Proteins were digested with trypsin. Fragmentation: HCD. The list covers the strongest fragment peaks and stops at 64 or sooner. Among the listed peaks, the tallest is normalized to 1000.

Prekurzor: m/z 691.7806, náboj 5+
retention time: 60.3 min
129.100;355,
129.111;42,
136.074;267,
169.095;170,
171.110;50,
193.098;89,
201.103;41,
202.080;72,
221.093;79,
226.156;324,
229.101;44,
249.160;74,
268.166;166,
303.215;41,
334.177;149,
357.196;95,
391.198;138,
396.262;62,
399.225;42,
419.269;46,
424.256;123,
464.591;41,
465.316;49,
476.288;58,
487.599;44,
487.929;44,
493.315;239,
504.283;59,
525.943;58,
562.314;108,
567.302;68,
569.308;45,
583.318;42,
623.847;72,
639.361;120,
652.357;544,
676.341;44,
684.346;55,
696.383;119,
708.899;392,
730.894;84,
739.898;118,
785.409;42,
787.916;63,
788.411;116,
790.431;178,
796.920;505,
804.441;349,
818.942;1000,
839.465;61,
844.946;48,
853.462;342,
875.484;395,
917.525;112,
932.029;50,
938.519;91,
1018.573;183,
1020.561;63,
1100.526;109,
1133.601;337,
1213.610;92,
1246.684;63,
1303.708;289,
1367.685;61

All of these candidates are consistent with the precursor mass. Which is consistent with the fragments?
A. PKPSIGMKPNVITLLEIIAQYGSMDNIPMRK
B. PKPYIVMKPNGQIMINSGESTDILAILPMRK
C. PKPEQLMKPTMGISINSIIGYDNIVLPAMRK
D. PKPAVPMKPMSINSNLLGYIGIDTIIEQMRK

D; PKPAVPMKPMSINSNLLGYIGIDTIIEQMRK. The matched b and y ions number 3 for A, 3 for B, 2 for C and 26 for D.

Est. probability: 99%
Explained peaks:
- y2, 303.22
- y4, 562.31
- y6, 804.44
- y7, 917.53
- y8, 1018.57
- y9, 1133.60
- y9++, 567.30
- y10, 1246.68
- y10++, 623.85
- y11, 1303.71
- y11++, 652.36
- y12++, 708.90
- y13++, 790.43
- y14++, 818.94
- y15++, 875.48
- y16++, 932.03
- b2, 226.16
- b5, 493.32
- b12++, 639.36
- b13++, 696.38
- b13+++, 464.59
- b14++, 739.90
- b15++, 796.92
- b16++, 853.46
- b16+++, 569.31
- b18++, 938.52
- b5-NH3, 476.29
- b14-H2O++, 730.89
- b15-H2O++, 787.92
- b15-NH3++, 788.41
- b16-NH3++, 844.95
- a5, 465.32
- int GY-CO, 193.10
- int GY, 221.09
- int PM, 229.10
- int PAV, 268.17
- int LGY, 334.18
- int PMK, 357.20
- int GYIG, 391.20
- int KPAV, 396.26
- int IGID, 399.23
- Imm-Y, 136.07